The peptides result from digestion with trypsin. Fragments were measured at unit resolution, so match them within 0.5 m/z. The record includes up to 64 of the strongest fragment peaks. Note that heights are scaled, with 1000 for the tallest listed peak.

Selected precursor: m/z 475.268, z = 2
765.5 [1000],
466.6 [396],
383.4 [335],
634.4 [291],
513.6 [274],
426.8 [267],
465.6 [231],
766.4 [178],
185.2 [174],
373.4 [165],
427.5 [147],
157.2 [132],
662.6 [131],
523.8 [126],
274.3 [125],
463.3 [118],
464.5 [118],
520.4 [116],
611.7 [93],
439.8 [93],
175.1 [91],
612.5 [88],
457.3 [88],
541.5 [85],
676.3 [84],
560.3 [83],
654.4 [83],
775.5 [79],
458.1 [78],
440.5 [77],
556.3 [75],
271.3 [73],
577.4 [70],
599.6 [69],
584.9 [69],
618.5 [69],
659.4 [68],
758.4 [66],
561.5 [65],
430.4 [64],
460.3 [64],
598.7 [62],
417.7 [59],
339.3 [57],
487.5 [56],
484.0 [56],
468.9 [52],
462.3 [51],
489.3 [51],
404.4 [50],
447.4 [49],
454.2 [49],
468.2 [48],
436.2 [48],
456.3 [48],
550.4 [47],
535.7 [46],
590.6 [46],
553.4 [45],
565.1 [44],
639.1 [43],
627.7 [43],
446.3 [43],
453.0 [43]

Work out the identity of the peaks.
175.1 is y1 +R, 274.3 is y2 +V, 373.4 is y3 +V, 520.4 is y4 +F, 634.4 is y5 +N, 765.5 is y6 +M, 383.4 is y6++, 439.8 is y7++ +I, 185.2 is b2 +AI, 430.4 is b4 +MN, 577.4 is b5 +F, 676.3 is b6 +V, 775.5 is b7 +V, 560.3 is b5-NH3, 659.4 is b6-NH3, 758.4 is b7-NH3, 157.2 is a2 or y1-H2O, 466.6 is precursor-H2O++, 766.4 is y6 isotope

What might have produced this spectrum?
AIMNFVVR
Chance of being right: 99%

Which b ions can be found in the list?
b2, b4, b5, b6 and b7.